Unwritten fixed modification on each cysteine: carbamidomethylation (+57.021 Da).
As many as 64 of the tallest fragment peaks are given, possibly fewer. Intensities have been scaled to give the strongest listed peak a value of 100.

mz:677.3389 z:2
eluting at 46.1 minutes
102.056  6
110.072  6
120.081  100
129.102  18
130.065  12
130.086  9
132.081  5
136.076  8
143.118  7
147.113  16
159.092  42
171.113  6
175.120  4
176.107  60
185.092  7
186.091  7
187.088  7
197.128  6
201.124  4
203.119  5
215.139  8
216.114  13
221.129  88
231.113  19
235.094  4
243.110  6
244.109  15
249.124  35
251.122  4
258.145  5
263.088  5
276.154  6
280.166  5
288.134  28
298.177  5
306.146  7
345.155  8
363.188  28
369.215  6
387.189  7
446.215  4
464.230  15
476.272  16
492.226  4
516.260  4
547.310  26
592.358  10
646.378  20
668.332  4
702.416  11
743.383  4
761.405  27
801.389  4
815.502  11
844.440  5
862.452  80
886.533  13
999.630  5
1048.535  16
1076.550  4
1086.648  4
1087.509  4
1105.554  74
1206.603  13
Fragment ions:
102.056  imm(E)
120.081  imm(F)
129.102  y1-H2O
130.086  y1-NH3
143.118  int(VA-CO)
147.113  y1
159.092  imm(W)
171.113  int(VA)
201.124  int(LS)
216.114  int(GW-CO)
221.129  a2
231.113  b2-H2O
244.109  int(GW)
249.124  b2
258.145  y2-H2O
276.154  y2
288.134  b3-H2O
306.146  b3
345.155  int(TGW)
363.188  y3
387.189  int(TDVA)
464.230  a4
476.272  y4
492.226  b4
516.260  y9-NH3 2+
547.310  y5
646.378  y6
668.332  p-H2O 2+
761.405  y7
844.440  y8-H2O
862.452  y8
1048.535  y9
1105.554  y10
1206.603  y11
Sequence: FTGWTDVALSEK
Confidence in the match: very high, 99%
Close rivals: none close
Modifications: none | Chemical formula: C62H92N14O20 | Theoretical neutral mass: 1352.6612 Da | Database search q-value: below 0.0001 | Protein's organism: Photorhabdus laumondii | Precursor neutral mass: 1352.663 Da | Residues the ladder does not order: none

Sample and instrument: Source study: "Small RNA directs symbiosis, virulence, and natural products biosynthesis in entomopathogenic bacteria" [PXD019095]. This one is from Photorhabdus laumondii. Proteins were proteolysed with trypsin. Measurements were performed with Q Exactive as the instrument.